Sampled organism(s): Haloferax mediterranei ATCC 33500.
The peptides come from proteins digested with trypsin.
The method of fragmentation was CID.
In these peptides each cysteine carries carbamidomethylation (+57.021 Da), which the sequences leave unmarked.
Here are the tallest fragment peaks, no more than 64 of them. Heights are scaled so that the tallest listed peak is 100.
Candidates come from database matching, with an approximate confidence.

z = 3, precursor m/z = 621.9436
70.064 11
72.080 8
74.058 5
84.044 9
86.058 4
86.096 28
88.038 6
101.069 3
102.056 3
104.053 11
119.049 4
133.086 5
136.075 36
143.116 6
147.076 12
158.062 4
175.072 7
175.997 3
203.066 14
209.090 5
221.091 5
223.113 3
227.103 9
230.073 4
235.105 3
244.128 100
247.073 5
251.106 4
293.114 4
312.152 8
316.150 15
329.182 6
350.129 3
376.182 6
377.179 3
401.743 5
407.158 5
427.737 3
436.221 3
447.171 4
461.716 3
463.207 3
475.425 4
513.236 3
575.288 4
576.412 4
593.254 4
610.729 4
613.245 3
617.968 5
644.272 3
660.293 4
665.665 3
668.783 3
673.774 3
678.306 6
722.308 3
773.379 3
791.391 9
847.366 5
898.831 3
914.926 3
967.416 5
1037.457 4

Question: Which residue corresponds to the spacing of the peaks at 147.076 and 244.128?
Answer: The peaks are 97.052 apart, matching proline (P) with residue mass 97.053.

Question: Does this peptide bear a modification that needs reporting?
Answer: The answer is no.

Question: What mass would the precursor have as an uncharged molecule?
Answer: 1862.809 Da [(m/z − 1.00728) × 3].

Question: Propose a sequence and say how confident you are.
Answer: SDIFSQLMDYAGYEPQ
Match probability: 99%
Other possibilities: none found

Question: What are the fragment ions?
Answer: {"244.128": "y2", "136.075": "Imm-Y", "86.096": "Imm-L/I", "316.150": "b3", "203.066": "b2", "147.076": "y1", "104.053": "Imm-M", "70.064": "Imm-P", "84.044": "Imm-E-H2O", "791.391": "b7", "227.103": "y2-NH3", "175.072": "a2", "88.038": "Imm-D", "678.306": "b6", "329.182": "int(SQL)", "376.182": "int(DIF)", "407.158": "int(DYAG)", "221.091": "int(GY)", "247.073": "int(MD)", "293.114": "int(YE)", "660.293": "b6-H2O", "593.254": "y5", "1037.457": "b9", "102.056": "Imm-E", "101.069": "Imm-Q", "773.379": "b7-H2O", "235.105": "int(FS)"}

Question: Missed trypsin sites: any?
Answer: No missed sites.

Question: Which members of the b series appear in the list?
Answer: b2, b3, b6, b7 and b9.